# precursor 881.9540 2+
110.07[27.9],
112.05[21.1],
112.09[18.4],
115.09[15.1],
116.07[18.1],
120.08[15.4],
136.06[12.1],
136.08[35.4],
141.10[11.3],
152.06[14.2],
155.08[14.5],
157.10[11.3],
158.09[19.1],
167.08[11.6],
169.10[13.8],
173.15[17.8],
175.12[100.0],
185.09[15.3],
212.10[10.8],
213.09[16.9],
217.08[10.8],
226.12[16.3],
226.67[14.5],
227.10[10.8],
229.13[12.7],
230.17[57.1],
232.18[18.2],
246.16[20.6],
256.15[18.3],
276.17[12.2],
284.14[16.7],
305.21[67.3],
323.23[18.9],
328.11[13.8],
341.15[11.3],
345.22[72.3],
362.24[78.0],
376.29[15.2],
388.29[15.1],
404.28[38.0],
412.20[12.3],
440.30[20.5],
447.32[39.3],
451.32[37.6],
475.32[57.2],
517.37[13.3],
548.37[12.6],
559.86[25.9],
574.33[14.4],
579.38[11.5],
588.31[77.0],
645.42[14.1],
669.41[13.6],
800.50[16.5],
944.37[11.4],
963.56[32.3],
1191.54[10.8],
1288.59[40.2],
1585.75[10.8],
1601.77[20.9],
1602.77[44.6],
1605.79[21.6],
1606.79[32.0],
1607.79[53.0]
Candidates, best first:
1. (tmtpro)-GLPWQSSDQDVAR: near certain, 99%
Modified residues: a TMTpro tag on the N-terminus
Elemental formula: C70[13C]7H120N20[15N]2O25
Error: -2.0 ppm
Share of listed intensity explained: 39%
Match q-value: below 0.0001
Source protein: Epithelial splicing regulatory protein 2 (ESRP2, Q9H6T0)
Residues: 263-275
Neutral mass: 1761.893 Da
Order not shown by the fragments: W4-D8, Q9-D10
Labelled peaks:
112.09  immonium R-17
158.09  y1-17
175.12  y1
229.13  y2-17
246.16  y2
305.21  intact tag
345.22  y3
362.24  b1
412.20  int. PWQ
447.32  a2
475.32  b2
588.31  y5
1191.54  y10
1288.59  y11

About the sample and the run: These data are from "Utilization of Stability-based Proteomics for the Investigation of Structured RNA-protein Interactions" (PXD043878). The biological source of the sample is Homo sapiens. The protease used was trypsin. Mass spectrometer Orbitrap Exploris 480, fragmentation HCD.